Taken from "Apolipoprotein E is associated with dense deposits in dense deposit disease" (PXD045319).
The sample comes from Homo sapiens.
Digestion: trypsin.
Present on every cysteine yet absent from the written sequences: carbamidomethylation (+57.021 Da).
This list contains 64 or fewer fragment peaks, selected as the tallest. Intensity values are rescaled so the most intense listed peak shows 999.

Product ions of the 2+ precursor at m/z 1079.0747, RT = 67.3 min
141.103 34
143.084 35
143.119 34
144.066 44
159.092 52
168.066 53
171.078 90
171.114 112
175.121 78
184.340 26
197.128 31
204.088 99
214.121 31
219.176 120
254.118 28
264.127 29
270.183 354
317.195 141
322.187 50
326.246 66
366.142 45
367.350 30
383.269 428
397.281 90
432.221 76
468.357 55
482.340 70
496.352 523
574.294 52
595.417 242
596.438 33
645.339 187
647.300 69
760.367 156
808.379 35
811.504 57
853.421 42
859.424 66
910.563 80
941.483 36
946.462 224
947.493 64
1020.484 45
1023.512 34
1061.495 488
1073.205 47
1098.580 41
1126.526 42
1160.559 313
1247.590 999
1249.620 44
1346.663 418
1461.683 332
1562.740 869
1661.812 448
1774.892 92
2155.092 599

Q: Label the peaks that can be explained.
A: 175.121 (y(1)) | 317.195 (y(3)) | 432.221 (y(4)) | 574.294 (y(6)) | 645.339 (y(7)) | 760.367 (y(8)) | 859.424 (y(9)) | 946.462 (y(10)) | 1061.495 (y(11)) | 1160.559 (y(12)) | 1247.590 (y(13)) | 1346.663 (y(14)) | 1461.683 (y(15)) | 1562.740 (y(16)) | 1661.812 (y(17)) | 1774.892 (y(18)) | 171.114 (b(2)) | 270.183 (b(3)) | 383.269 (b(4)) | 496.352 (b(5)) | 595.417 (b(6)) | 811.504 (b(8)) | 910.563 (b(9)) | 143.119 (a(2)) | 468.357 (a(5)) | 143.084 (int AA) | 214.121 (int AAA) | 326.246 (int VIL)

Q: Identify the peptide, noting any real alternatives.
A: AVVILVTDVSVDSVDAAADAAR
Estimated probability: 99%
Other possibilities: nothing close